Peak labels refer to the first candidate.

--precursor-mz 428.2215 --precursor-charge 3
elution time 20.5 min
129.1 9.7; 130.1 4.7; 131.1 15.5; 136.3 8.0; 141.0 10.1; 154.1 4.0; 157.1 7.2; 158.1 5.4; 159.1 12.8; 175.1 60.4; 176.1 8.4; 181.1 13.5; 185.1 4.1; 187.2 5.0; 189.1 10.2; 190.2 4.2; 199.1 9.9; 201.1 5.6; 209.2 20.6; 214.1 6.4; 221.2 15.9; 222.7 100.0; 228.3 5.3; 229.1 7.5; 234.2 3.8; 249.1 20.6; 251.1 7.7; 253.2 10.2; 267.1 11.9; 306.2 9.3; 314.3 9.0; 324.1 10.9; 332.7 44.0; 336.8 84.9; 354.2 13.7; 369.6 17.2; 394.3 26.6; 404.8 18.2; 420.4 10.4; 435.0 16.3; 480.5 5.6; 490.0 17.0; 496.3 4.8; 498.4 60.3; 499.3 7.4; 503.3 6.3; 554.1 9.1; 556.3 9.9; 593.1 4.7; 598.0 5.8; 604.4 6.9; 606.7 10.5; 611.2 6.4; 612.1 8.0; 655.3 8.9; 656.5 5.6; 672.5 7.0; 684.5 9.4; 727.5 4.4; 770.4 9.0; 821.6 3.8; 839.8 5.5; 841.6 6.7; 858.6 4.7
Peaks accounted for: [(175.1, "y(1) +R"), (222.7, "y(3)^2+ +IR"), (672.5, "y(5) +VE"), (336.8, "y(5)^2+"), (394.3, "y(6)^2+ +D"), (858.6, "y(7) +A"), (498.4, "y(8)^2+ +H"), (332.7, "y(8)^3+"), (606.7, "y(10)^2+ +SE"), (404.8, "y(10)^3+"), (159.1, "b(2) +AS"), (496.3, "b(5) +EHA"), (611.2, "b(6) +D"), (306.2, "b(6)^2+"), (420.4, "b(8)^2+ +VE"), (556.3, "y(4)-NH3"), (141.0, "b(2)-H2O"), (131.1, "a(2)")]
Candidates, best first:
  ASEHADVEIRR (secure, 99%)
PTMs: none | Theoretical neutral mass: 1281.6426 Da | Explained intensity: 55% | Bond coverage: 8 of 10 | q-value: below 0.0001 | Protein's organism: Mycolicibacterium smegmatis | Order not shown by the fragments: V7-E8, I9-R10

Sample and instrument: The biological material was derived from Mycolicibacterium smegmatis. The sample: material: whole cells; medium: Middlebrook 7H9; time: mid-exponential phase (OD600 0.8); genotype: wild type. Protein cleavage by trypsin. The measurements were made on Orbitrap Fusion. Fragment tolerance: 0.5 m/z.